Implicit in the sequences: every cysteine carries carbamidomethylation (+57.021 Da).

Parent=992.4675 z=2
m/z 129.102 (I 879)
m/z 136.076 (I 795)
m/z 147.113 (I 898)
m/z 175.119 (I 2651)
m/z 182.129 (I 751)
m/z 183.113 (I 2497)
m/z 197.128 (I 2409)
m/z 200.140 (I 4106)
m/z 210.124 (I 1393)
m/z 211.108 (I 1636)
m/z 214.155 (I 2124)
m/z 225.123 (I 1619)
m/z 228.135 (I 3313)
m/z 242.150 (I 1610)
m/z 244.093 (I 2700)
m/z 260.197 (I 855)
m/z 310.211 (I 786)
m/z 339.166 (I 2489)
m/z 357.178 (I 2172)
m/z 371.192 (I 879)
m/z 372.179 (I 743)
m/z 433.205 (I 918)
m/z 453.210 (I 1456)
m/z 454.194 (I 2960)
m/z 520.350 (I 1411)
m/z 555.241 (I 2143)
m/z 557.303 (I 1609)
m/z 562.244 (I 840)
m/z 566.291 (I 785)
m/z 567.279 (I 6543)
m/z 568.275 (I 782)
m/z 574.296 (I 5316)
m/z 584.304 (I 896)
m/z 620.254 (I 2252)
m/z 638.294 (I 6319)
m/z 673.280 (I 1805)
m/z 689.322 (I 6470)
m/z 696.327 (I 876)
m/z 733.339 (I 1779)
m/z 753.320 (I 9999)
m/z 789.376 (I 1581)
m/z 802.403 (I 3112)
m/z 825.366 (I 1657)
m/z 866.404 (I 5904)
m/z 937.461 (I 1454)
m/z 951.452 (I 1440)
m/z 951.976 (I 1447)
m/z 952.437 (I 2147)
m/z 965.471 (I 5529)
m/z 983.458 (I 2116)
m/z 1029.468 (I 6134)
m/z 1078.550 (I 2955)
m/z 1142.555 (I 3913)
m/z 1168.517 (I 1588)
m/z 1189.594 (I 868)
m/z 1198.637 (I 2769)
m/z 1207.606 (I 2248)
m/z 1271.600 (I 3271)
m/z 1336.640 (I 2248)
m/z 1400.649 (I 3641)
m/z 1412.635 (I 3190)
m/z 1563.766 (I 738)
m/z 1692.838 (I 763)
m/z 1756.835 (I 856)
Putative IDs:
1) QVENLEELYIN(+0.98)GSM(+15.99)TAR: 0.99
Mass error: -2.6 ppm
Backbone bonds with an ion: 10 of 16
Precursor neutral mass: 1982.920 Da
Order not fixed by the main ion series: Q1-V2, N4-L5, G12-A16
Fragment matches: Imm-Y 136.08; y1 175.12; a2 200.14; b2-H2O 210.12; b2-NH3 211.11; b2 228.14; int. EN 244.09; b3-H2O 339.17; b3 357.18; int. LEE 372.18; b4-H2O 453.21; b4-NH3 454.19; b5-H2O 566.29; b5-NH3 567.28; y6-CH4SO 574.30; b5 584.30; y6 638.29; y7-CH4SO 689.32; b6-NH3 696.33; y7 753.32; y8-CH4SO 802.40; b7-NH3 825.37; y8 866.40; b8-H2O 937.46; y9-CH4SO 965.47; precursor-H2O(2+) 983.46; y9 1029.47; y10-CH4SO 1078.55; y10 1142.56; y11 1271.60; y12-CH4SO 1336.64; y12 1400.65; y14-CH4SO 1563.77

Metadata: enzyme=trypsin. Fragment spectra were generated by HCD and measured on Q Exactive Plus.